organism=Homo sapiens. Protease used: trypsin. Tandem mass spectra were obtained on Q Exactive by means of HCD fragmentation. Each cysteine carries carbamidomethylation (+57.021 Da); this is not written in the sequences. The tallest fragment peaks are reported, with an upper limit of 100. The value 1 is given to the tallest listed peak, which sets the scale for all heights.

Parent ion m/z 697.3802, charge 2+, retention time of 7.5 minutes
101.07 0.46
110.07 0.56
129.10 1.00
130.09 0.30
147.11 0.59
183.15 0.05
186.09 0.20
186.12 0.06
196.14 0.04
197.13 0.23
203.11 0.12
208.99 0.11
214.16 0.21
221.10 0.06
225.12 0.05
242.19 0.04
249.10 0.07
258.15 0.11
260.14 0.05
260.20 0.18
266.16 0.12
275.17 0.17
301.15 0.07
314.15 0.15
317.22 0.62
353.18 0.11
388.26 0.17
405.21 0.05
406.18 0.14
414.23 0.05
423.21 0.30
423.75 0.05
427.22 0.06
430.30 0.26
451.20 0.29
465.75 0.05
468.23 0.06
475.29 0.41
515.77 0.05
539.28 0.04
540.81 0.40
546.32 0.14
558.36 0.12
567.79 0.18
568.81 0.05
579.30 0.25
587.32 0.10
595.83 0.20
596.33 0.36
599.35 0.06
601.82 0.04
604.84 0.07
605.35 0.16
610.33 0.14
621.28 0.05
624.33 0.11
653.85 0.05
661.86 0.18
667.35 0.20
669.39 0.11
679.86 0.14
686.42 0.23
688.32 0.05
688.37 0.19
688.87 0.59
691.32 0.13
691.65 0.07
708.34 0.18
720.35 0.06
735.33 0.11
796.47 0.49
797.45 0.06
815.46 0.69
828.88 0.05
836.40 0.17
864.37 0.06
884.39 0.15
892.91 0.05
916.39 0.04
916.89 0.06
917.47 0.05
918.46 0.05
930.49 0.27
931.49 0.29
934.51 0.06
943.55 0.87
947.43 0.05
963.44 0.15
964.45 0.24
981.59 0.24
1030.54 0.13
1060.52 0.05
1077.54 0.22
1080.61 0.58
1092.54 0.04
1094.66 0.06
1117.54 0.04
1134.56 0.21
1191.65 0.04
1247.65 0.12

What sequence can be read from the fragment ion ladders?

The precursor has m/z 697.3802 and charge 2+, which gives a neutral mass of 1392.746 Da.

y ions: C-terminus first, starting mass water plus a proton (19.018):
y1 147.11: +128.09 = K
y2 260.20: +113.09 = L/I
y3 317.22: +57.02 = G
y4 430.30: +113.08 = L/I
y5 558.36: +128.06 = Q
y6 686.42: +128.06 = Q
y7 815.46: +129.04 = E
y8 943.55: +128.09 = K
y9 1080.61: +137.06 = H
Spacing between the final y ion and MH+: 313.14 = residues left unassigned

The b series goes from the N-terminus, and its starting value is a proton (1.007):
b2 186.09: +185.08 = possibly A + N, or G + Q
b3 314.15: +128.06 = Q
b4 451.20: +137.05 = H
b5 579.30: +128.10 = K
b6 708.34: +129.04 = E
b7 836.40: +128.06 = Q
b8 964.45: +128.05 = Q
b9 1077.54: +113.09 = L/I
b10 1134.56: +57.02 = G
b11 1247.65: +113.09 = L/I
Going from the last b ion to the whole peptide (MH+ minus water): 128.09 = K

Together the steps give [gap 185.08]QHKEQQLGLK, with each open stretch written as its mass. L stands for leucine or isoleucine, which have the same mass.

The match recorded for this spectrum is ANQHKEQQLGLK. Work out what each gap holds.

185.08 = AN (calculated 185.080)
Its calculated mass is 1392.747 Da, and the precursor gives 1392.746.

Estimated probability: 99%
Peak annotations: 101.07 = imm(Q), 110.07 = imm(H), 129.10 = y1-H2O, 130.09 = y1-NH3, 147.11 = y1, 186.09 = b2, 242.19 = y2-H2O, 258.15 = internal KE, 260.20 = y2, 266.16 = internal HK, 314.15 = b3, 317.22 = y3, 423.21 = a4, 430.30 = y4, 451.20 = b4, 539.28 = b9(2+), 540.81 = y9(2+), 558.36 = y5, 567.79 = b10(2+), 579.30 = b5, 595.83 = y10-H2O(2+), 596.33 = y10-NH3(2+), 604.84 = y10(2+), 624.33 = b11(2+), 661.86 = y11(2+), 669.39 = y6-NH3, 686.42 = y6, 688.37 = p-H2O(2+), 688.87 = p-NH3(2+), 691.32 = b6-NH3, 708.34 = b6, 797.45 = y7-H2O, 815.46 = y7, 836.40 = b7, 943.55 = y8, 947.43 = b8-NH3, 964.45 = b8, 1060.52 = b9-NH3, 1077.54 = b9, 1080.61 = y9, 1117.54 = b10-NH3, 1134.56 = b10, 1191.65 = y10-NH3, 1247.65 = b11